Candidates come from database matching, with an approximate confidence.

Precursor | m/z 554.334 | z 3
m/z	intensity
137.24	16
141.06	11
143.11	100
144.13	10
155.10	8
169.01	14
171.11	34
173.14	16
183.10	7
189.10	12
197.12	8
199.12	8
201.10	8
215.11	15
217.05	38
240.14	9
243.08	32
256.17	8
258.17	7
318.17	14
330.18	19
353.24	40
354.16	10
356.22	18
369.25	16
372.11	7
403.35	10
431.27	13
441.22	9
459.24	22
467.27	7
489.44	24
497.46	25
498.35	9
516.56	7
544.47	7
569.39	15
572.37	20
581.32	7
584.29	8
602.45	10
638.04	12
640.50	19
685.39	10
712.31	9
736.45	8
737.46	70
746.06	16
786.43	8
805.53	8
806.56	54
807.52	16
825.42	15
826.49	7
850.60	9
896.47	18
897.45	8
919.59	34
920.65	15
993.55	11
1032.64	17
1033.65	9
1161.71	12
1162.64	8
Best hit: AVSELELLGFIK(+8)PTK(+8) (confidence 0.99)
PTMs: a heavy SILAC label on K12 and a heavy SILAC label on K15
Calculated monoisotopic mass: 1659.9782 Da
Share of listed intensity explained: 45%
Backbone bonds with an ion: 12 of 14
Peak annotations: 155.10 -> y1 | 256.17 -> y2 | 353.24 -> y3 | 489.44 -> y4 | 602.45 -> y5 | 806.56 -> y7 | 919.59 -> y8 | 1032.64 -> y9 | 1161.71 -> y10 | 581.32 -> y10++ | 638.04 -> y11++ | 746.06 -> y13++ | 171.11 -> b2 | 258.17 -> b3 | 572.37 -> y10-H2O++ | 240.14 -> b3-H2O | 369.25 -> b4-H2O | 143.11 -> a2 | 354.16 -> y3 iso1 | 807.52 -> y7 iso1 | 920.65 -> y8 iso1 | 1033.65 -> y9 iso1 | 1162.64 -> y10 iso1

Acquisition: The material is from Homo sapiens. Tandem mass spectra were obtained on Orbitrap Fusion. Fragments were measured at unit resolution, so match them within 0.5 m/z.